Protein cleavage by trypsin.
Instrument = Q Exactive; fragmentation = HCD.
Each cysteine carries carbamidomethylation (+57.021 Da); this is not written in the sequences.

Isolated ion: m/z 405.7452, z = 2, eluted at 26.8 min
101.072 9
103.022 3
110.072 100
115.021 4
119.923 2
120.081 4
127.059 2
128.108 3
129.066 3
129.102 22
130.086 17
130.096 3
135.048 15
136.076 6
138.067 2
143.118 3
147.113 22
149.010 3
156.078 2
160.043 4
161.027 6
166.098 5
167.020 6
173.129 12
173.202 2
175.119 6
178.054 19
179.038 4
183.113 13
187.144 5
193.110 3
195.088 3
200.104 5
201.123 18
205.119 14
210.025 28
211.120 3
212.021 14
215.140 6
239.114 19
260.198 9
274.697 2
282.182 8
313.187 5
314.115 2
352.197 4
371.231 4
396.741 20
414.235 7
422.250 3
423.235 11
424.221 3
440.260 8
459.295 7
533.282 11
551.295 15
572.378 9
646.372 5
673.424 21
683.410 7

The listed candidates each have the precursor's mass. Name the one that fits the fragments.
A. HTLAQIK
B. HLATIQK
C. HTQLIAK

A; HTLAQIK.

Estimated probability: 99%
Assigned peaks: immonium Q 101.07; immonium H 110.07; y1-H2O 129.10; y1-NH3 130.09; y1 147.11; internal TL-CO 187.14; internal AQ 200.10; a2 211.12; internal TL 215.14; b2 239.11; y2 260.20; internal LAQ 313.19; b3 352.20; y3-NH3 371.23; precursor-H2O(2+) 396.74; internal TLAQ 414.24; b4 423.24; y4 459.30; b5-H2O 533.28; b5 551.30; y5 572.38; b6-H2O 646.37; y6 673.42